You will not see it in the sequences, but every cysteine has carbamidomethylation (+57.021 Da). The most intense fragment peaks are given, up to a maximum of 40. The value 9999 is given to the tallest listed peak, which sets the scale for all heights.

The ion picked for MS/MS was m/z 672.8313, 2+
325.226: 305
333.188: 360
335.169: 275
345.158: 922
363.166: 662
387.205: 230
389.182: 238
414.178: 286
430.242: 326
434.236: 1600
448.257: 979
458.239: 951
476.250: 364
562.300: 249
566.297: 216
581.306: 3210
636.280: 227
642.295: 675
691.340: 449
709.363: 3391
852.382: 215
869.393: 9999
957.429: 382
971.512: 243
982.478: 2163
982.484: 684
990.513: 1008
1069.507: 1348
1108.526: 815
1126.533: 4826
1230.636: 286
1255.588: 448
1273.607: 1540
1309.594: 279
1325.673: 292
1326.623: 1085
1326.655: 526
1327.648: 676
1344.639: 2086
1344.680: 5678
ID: AFGSICQFTASR
Reliability: good
Alternatives: none
Modifications: only the fixed ones
Molecular formula: C58H89N17O18S
Calculated monoisotopic mass: 1343.6292 Da
Bonds covered: 9 of 11
Protein match: Tail fiber protein (A0A6M4B9N9)
Residues the ladder does not order: A10-R12
Annotated peaks: 333.188: y3 | 335.169: a4 | 345.158: b4-18 | 363.166: b4 | 434.236: y4 | 448.257: a5 | 458.239: b5-18 | 476.250: b5 | 581.306: y5 | 636.280: b6 | 709.363: y6 | 869.393: y7 | 982.478: y8 | 1069.507: y9 | 1108.526: y10-18 | 1126.533: y10 | 1255.588: y11-18 | 1273.607: y11 | 1344.639: prec

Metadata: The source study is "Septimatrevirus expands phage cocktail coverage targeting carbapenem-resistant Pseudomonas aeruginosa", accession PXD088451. The protease here was trypsin. Mass spectrometer: timsTOF HT.